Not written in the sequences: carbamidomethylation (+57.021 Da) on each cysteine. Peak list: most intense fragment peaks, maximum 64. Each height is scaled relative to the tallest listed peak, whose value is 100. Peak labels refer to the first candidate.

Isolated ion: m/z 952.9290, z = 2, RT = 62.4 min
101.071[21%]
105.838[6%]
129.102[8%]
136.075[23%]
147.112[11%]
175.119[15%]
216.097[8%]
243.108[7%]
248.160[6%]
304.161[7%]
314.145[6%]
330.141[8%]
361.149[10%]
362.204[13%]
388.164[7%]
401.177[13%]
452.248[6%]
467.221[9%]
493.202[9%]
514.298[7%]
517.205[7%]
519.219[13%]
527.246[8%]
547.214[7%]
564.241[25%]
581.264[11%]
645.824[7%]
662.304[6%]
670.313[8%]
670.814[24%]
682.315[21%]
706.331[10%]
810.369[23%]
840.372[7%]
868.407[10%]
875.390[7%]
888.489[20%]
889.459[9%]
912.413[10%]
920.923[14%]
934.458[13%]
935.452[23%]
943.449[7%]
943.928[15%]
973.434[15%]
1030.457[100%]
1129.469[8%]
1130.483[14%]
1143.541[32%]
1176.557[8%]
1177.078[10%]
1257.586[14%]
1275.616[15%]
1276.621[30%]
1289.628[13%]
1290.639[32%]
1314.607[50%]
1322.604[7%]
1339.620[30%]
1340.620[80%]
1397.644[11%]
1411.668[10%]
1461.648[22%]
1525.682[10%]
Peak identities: 1030.457 = y8, 1314.607 = y11, 1143.541 = y9, 564.241 = y4-NH3, 810.369 = y6, 136.075 = immonium Y, 1461.648 = y12, 101.071 = immonium Q, 682.315 = y5, 973.434 = y7, 175.119 = y1, 920.923 = parent-CH4SO++, 1257.586 = y10, 1397.644 = y12-CH4SO, 581.264 = y4, 467.221 = y3, 527.246 = b6-CH4SO, 216.097 = a3, 875.390 = b9, 304.161 = y2
Proposed peptide: GEGSLM(+15.99)GNIGYQTNYER
Reliability: 99%
PTMs: oxidation on M6 | Precursor mass error: +3.4 ppm | Explained intensity: 43% | Backbone bonds with an ion: 12 of 16 | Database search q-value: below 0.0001 | Precursor neutral mass: 1903.843 Da | Residues the ladder does not order: G1-L5

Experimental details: The protease used was trypsin. Recorded with HCD fragmentation (instrument: Orbitrap Exploris 480).